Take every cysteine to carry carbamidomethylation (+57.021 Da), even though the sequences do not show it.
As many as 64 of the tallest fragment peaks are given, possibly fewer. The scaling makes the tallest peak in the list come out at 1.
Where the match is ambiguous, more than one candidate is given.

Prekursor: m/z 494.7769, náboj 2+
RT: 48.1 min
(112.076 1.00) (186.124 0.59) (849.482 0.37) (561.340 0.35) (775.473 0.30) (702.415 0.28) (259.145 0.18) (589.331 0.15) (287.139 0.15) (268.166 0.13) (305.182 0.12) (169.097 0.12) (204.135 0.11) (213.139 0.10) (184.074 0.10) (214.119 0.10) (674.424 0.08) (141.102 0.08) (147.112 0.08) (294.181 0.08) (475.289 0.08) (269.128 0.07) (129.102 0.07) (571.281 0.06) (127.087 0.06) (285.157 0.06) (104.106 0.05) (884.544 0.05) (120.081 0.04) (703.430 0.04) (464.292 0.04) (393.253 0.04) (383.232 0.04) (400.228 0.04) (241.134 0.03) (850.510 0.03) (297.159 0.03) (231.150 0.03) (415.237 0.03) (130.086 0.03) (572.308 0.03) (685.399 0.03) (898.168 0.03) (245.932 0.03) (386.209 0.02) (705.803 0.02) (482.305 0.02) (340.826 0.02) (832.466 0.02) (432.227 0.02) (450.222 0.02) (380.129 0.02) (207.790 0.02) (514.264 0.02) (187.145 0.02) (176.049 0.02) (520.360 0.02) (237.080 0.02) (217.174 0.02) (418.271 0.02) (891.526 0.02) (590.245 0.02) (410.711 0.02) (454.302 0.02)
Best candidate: (ac)-PFLNGLTGK, probability 0.99
Modifications: acetylation on the N-terminus | Precursor mass error: +0.3 ppm | Bond coverage: 8 of 8 | Source protein: Small nuclear ribonucleoprotein F (SNRPF, P62306) | Position in protein: 9-17 | Organism: Homo sapiens | Stretches of unproven order: none
Assigned peaks:
147.112 y(1)
204.135 y(2)
305.182 y(3)
418.271 y(4)
475.289 y(5)
589.331 y(6)
702.415 y(7)
849.482 y(8)
287.139 b(2)
400.228 b(3)
514.264 b(4)
571.281 b(5)
129.102 y(1)-H2O
130.086 y(1)-NH3
186.124 y(2)-H2O
572.308 y(6)-NH3
832.466 y(8)-NH3
269.128 b(2)-H2O
112.076 a(1)
259.145 a(2)
285.157 int(LNG)
432.227 int(FLNG)
120.081 imm F

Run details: Sample: Homo sapiens. Proteins were proteolysed with trypsin. Method used for fragmentation: HCD.